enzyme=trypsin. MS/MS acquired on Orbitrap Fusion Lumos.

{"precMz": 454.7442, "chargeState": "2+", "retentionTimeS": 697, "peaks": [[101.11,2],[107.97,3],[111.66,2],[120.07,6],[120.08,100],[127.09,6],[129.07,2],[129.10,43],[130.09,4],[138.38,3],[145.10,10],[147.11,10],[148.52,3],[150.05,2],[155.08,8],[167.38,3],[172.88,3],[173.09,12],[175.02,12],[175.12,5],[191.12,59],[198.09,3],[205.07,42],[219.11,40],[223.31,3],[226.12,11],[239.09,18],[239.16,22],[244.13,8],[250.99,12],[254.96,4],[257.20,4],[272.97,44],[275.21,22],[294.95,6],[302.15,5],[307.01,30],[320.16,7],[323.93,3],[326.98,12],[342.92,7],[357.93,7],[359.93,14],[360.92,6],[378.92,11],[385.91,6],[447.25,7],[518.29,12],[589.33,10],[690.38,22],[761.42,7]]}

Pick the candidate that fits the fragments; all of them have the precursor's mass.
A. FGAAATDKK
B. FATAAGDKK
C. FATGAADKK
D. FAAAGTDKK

B, peptide FATAAGDKK. For the b and y ions, the match counts are 3 for A, 9 for B, 7 for C and 5 for D.

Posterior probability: 99%
Peaks accounted for: 101.11 (immonium K), 120.08 (immonium F), 129.07 (AG internal), 129.10 (y1-H2O), 130.09 (y1-NH3), 145.10 (AT-CO internal), 147.11 (y1), 155.08 (AT-H2O internal), 173.09 (AT internal), 191.12 (a2), 219.11 (b2), 244.13 (DK internal), 257.20 (y2-H2O), 275.21 (y2), 302.15 (b3-H2O), 320.16 (b3), 447.25 (y4), 518.29 (y5), 589.33 (y6), 690.38 (y7), 761.42 (y8)